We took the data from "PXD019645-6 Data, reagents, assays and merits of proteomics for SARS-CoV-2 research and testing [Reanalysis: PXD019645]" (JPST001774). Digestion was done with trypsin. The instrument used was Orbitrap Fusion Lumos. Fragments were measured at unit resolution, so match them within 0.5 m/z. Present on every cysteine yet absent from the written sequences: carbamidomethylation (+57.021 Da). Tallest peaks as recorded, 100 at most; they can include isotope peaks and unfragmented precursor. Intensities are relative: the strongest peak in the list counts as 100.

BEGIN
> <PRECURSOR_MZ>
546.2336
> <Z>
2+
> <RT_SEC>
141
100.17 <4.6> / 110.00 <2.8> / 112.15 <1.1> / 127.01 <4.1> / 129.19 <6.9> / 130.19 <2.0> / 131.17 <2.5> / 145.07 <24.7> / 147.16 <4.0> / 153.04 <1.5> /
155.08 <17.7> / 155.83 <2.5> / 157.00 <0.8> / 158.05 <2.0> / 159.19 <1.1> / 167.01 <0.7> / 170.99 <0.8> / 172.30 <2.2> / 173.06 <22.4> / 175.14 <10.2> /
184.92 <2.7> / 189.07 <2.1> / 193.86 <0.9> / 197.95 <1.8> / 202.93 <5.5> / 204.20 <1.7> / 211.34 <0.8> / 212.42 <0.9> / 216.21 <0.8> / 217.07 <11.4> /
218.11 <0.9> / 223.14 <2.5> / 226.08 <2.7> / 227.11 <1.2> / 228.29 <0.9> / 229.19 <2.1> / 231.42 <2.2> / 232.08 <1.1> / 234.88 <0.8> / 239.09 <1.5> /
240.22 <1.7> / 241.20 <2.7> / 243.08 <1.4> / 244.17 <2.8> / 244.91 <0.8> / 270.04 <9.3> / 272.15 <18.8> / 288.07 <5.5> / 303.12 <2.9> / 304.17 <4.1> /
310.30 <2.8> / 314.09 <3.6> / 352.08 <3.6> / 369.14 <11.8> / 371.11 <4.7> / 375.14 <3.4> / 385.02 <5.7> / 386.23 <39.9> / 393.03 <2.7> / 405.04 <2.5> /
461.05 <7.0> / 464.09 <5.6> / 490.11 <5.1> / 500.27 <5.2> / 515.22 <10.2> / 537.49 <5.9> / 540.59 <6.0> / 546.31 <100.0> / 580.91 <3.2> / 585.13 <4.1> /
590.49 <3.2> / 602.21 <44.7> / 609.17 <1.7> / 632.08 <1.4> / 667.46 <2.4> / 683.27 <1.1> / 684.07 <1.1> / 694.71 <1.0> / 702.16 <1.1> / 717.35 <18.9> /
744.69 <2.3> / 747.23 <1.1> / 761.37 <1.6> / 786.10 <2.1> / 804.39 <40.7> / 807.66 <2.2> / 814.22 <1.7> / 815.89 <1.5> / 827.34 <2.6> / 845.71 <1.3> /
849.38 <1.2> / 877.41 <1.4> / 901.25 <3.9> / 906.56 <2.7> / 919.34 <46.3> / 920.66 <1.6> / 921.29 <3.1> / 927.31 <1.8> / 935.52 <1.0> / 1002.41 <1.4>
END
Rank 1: ATDSDSEPNR (almost certain)
Mods: none | Monoisotopic mass: 1090.4527 Da | Precursor mass error: -0.0 ppm | Matched intensity: 54% | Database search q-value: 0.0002 | Neutral mass: 1090.453 Da
Fragment matches: 145.07 [a2], 155.08 [b2-H2O], 158.05 [y1-NH3], 173.06 [b2], 175.14 [y1], 270.04 [b3-H2O], 272.15 [y2-NH3], 288.07 [b3], 369.14 [y3-NH3], 375.14 [b4], 386.23 [y3], 490.11 [b5], 515.22 [y4], 537.49 [precursor-H2O++], 602.21 [y5], 717.35 [y6], 804.39 [y7], 901.25 [y8-H2O], 919.34 [y8], 1002.41 [y9-H2O]